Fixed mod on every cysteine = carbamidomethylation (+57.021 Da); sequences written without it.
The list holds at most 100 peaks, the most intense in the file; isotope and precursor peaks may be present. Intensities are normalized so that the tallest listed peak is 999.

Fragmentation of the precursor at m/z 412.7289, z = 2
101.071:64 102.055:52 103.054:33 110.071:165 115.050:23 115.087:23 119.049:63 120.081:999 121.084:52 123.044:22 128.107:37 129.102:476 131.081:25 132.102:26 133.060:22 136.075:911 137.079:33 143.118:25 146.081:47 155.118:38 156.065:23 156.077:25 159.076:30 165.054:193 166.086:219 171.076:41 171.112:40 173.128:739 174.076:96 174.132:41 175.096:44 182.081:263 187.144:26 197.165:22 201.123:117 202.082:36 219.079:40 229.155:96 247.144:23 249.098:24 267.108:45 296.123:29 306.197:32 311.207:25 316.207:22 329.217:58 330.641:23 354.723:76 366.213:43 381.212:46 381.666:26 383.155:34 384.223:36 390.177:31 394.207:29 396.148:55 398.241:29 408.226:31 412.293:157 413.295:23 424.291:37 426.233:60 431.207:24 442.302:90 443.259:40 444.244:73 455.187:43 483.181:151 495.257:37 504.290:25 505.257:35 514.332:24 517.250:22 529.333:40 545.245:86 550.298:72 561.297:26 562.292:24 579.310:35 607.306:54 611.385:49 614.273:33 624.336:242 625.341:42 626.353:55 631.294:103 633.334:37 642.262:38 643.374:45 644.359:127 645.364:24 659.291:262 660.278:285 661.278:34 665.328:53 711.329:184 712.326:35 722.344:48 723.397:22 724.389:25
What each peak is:
mz,ion
182.08,y1
296.12,y2
383.16,y3
624.34,y5
723.40,y6
201.12,b2
329.22,b3
442.30,b4
529.33,b5
643.37,b6
607.31,y5-NH3
311.21,b3-H2O
424.29,b4-H2O
626.35,b6-NH3
173.13,a2
443.26,internal KISN
136.08,imm Y
137.08,imm Y 13C
174.13,a2 13C
625.34,y5 13C
Candidates:
* TVKISNY [99%]
Calculated monoisotopic mass: 823.4440 Da
Share of listed intensity explained: 33%
Bond coverage: 6 of 6
Source protein: Calcyclin-binding protein (CACYBP, Q9HB71)
Position in protein: 72-78
Organism: Homo sapiens
Measured neutral mass: 823.443 Da
Residues whose order the peaks leave open: none

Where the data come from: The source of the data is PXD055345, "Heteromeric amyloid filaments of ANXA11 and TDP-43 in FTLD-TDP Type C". The specimen is from Homo sapiens. Experimental condition: material: prefrontal cortex, sarkosyl-insoluble filament extract; clinical group: FTLD-TDP type C; extract: sarkosyl-insoluble, chymotrypsin digest; fraction: 1. The protease used was chymotrypsin. Instrument: Q Exactive Plus, HCD.